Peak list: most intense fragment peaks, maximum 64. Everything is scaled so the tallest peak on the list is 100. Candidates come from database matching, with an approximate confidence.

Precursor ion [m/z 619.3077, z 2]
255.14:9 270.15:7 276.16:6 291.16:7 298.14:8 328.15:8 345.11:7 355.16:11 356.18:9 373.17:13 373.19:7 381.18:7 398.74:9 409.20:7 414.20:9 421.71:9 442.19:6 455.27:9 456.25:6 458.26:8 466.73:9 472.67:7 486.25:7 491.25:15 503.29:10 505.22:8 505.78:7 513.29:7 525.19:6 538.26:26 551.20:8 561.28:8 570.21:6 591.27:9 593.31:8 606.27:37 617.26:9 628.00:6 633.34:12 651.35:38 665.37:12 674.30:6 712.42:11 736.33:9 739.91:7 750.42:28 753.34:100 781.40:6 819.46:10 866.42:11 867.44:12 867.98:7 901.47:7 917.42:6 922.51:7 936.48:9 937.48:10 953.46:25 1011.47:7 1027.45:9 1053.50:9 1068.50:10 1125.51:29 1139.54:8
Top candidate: VSDGEVLFDTR, 99%
Molecular formula: C53H84N14O20
Error: +1.8 ppm
Matched intensity: 18%
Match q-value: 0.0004
Precursor neutral mass: 1236.601 Da
Stretches of unproven order: V1-D3, G4-E5, F8-D9, T10-R11
Annotated peaks: 276.16: y2, 373.19: y3-18, 538.26: y4, 633.34: y5-18, 651.35: y5, 750.42: y6, 936.48: y8, 937.48: y8 iso1
Likely also present: IGDSLFDEAGSK/2 at m/z 619.80, with 291.16: y3, 373.17: b4, 491.25: y5, 606.27: y6, 753.34: y7, 866.42: y8, 953.46: y9, 1125.51: y11

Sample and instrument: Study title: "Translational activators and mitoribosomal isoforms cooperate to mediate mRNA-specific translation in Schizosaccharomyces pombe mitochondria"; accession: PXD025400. The sample was sourced from Schizosaccharomyces pombe 927. Recorded for this sample: material: mitochondria; extract: anti-cMyc immunoprecipitate. Digest: trypsin. Spectra from timsTOF Pro.